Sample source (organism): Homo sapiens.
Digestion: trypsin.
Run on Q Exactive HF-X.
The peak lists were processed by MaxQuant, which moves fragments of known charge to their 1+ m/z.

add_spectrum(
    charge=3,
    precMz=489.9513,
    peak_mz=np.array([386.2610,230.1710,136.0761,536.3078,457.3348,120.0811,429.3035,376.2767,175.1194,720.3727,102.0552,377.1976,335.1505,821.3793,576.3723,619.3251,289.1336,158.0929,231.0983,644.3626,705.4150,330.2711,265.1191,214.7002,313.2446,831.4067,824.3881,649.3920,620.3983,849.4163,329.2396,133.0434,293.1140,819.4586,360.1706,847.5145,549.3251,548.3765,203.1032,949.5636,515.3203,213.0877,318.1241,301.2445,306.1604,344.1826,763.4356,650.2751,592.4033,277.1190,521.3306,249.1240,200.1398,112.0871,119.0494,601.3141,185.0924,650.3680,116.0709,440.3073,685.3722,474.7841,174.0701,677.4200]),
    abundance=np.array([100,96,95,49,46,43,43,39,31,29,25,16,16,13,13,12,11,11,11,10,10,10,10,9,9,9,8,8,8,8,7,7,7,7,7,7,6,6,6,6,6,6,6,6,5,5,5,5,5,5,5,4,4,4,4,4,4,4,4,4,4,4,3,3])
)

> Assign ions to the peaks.
376.2767 y1 +K[+229.1629], 536.3078 y2 +C[+57.0215], 649.3920 y3 +L, 763.4356 y4 +N, 429.3035 b2 +AK[+229.1629], 576.3723 b3 +F, 705.4150 b4 +E, 819.4586 b5 +N, 548.3765 a3, 677.4200 a4, 102.0552 immonium E, 120.0811 immonium F, 133.0434 immonium C(cam), 230.1710 whole tag

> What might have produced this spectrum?
AK[+229.1629]FENLC[+57.0215]K[+229.1629] - 99%

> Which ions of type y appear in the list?
y1, y2, y3 and y4.

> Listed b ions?
b2, b3, b4 and b5.